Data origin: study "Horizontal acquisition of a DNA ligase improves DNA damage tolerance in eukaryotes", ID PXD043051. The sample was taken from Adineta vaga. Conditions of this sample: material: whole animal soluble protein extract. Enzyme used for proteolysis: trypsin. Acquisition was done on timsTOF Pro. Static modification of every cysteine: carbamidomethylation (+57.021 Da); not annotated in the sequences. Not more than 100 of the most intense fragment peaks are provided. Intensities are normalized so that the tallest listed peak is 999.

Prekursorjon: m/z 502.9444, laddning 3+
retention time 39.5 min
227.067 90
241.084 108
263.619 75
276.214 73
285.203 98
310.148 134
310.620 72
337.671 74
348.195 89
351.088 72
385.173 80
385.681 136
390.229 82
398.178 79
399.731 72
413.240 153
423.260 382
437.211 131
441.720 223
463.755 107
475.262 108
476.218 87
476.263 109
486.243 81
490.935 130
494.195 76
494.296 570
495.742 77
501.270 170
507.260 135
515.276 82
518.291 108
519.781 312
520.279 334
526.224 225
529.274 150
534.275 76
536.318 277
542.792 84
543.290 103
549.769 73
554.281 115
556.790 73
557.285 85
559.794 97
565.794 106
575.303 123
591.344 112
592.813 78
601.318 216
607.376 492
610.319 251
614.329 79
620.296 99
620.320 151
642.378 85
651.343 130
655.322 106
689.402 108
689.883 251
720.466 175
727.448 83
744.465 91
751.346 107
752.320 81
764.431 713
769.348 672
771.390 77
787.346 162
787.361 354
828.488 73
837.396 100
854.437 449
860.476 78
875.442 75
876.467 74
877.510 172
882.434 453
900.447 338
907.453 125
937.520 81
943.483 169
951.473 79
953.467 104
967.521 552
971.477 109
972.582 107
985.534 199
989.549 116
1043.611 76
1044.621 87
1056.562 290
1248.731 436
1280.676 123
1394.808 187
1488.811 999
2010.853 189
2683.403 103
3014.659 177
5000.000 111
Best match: EEERKDLIAYLK (99%)
Mods: none; Theoretical neutral mass: 1505.8090 Da; Mass error: +1.6 ppm; Intensity explained: 32%; Observed mass: 1505.811 Da; Stretches of unproven order: E3-D6, Y10-K12
Labelled peaks:
m/z 241.084: b2-H2O
m/z 263.619: b4-H2O++
m/z 348.195: int. IAY
m/z 385.173: b6-H2O++
m/z 413.240: int. DLIA
m/z 423.260: y3
m/z 441.720: b7-H2O++
m/z 494.296: y4
m/z 507.260: b8++
m/z 526.224: b4-H2O
m/z 529.274: int. ERKD
m/z 534.275: b9-NH3++
m/z 542.792: b9++
m/z 543.290: int. EERK
m/z 607.376: y5
m/z 689.402: y11++
m/z 720.466: y6
m/z 769.348: b6-H2O
m/z 787.361: b6
m/z 882.434: b7-H2O
m/z 900.447: b7
m/z 1248.731: y10